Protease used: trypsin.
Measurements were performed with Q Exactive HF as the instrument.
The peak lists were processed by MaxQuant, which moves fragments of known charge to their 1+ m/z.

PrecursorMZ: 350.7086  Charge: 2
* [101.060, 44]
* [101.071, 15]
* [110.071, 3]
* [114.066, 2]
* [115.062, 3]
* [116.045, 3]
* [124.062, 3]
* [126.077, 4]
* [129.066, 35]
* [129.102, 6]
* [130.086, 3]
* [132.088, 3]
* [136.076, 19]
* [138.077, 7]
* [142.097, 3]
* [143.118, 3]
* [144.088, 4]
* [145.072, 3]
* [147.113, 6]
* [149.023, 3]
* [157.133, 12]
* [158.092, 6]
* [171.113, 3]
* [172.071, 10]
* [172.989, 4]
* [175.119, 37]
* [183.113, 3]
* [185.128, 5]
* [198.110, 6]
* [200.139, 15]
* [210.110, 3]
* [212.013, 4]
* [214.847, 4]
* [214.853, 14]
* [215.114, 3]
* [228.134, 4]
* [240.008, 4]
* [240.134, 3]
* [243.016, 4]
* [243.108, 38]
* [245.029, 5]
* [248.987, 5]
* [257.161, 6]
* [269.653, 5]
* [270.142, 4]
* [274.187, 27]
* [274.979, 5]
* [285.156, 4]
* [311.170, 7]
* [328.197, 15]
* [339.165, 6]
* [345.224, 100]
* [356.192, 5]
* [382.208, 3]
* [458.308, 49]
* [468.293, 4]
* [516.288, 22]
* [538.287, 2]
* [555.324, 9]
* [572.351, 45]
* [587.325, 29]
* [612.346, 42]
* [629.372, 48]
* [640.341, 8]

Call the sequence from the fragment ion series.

The precursor ion at m/z 350.7086 carries charge 2+, so its neutral mass is 699.403 Da.

y ladder as read from the C-terminus, with water plus a proton (19.018) as the base:
y1 175.119: +156.101 = R
y2 274.187: +99.068 = V
y3 345.224: +71.037 = A
y4 458.308: +113.084 = L/I
y5 572.351: +114.043 = N
y6 629.372: +57.021 = G
Between the last y ion and the whole peptide (MH+): 71.04 = A

b ladder as read from the N-terminus, with a proton (1.007) as the base:
b? 129.066: +128.059 = perhaps Q, or A + G (order unknown)
b? 243.108: +114.042 = N
b? 356.192: +113.084 = L/I
Gap from the last b ion to MH+ - H2O: 326.21 = residues not identified by this step

The sequence assigned to this spectrum is AGNLAVR, and its computed mass is 699.403 Da. Telling L from I takes more than these masses.

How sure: very high
Interpreted peaks:
| m/z | ion |
|---|---|
| 345.22 | y3 |
| 458.31 | y4 |
| 629.37 | y6 |
| 572.35 | y5 |
| 612.35 | y6-17 |
| 243.11 | b3 |
| 175.12 | y1 |
| 129.07 | b2 |
| 274.19 | y2 |
| 101.07 | a2 |
| 200.14 | NL-28 internal |
| 328.20 | y3-17 |
| 157.13 | LA-28 internal |
| 172.07 | GN internal |
| 555.32 | y5-17 |
| 158.09 | y1-17 |
| 339.17 | b4-17 |
| 257.16 | y2-17 |
| 185.13 | LA internal |
| 356.19 | b4 |
| 285.16 | GNL internal |
| 228.13 | NL internal |
| 171.11 | AV internal |
| 215.11 | a3 |
| 143.12 | AV-28 internal |